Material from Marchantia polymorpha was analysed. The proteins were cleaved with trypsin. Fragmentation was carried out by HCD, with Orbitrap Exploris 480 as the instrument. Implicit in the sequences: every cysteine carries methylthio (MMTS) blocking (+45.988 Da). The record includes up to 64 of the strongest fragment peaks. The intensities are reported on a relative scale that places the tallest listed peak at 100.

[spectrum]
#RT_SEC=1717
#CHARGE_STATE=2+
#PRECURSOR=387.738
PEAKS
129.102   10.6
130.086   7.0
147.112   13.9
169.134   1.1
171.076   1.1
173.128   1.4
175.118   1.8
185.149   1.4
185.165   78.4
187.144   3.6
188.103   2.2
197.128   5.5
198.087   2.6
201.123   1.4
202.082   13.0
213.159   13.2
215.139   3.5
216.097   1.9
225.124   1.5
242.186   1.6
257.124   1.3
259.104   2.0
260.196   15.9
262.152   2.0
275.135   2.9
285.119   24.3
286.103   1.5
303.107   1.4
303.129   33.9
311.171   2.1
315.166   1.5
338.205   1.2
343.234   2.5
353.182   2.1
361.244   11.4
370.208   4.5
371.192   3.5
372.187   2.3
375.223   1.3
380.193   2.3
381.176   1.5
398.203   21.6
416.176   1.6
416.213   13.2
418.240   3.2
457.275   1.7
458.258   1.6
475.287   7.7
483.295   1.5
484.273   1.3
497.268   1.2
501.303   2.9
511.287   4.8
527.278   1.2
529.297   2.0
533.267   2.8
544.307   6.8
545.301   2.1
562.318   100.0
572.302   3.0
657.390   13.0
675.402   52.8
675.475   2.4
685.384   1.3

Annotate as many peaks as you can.
147.11: y1+, 260.20: y2+, 361.24: y3+, 475.29: y4+, 562.32: y5+, 675.40: y6+, 338.21: y6++, 213.16: b2+, 129.10: y1-H2O+, 130.09: y1-NH3+, 242.19: y2-H2O+, 343.23: y3-H2O+, 457.28: y4-H2O+, 458.26: y4-NH3+, 544.31: y5-H2O+, 657.39: y6-H2O+, 497.27: b5-H2O+, 185.17: a2+, 173.13: internal-LS-CO, 187.14: internal-TI-CO, 188.10: internal-NT-CO, 197.13: internal-TI-H2O, 198.09: internal-NT-H2O, 201.12: internal-LS, 202.08: internal-SN, 215.14: internal-TI, 216.10: internal-NT, 285.12: internal-SNT-H2O, 303.13: internal-SNT, 315.17: internal-LSN, 416.21: internal-LSNT

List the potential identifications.
VLSNTIK 99%

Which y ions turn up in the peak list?
y1, y2, y3, y4, y5 and y6.

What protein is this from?
Ribosome biogenesis protein NSA2 homolog (AXG93_2278s1370, A0A176WG08), residues 101 to 107.

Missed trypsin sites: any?
Count: 0.

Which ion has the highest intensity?
Peak m/z 562.318 -> y5+: the last 5 residues (SNTIK), charge 1+.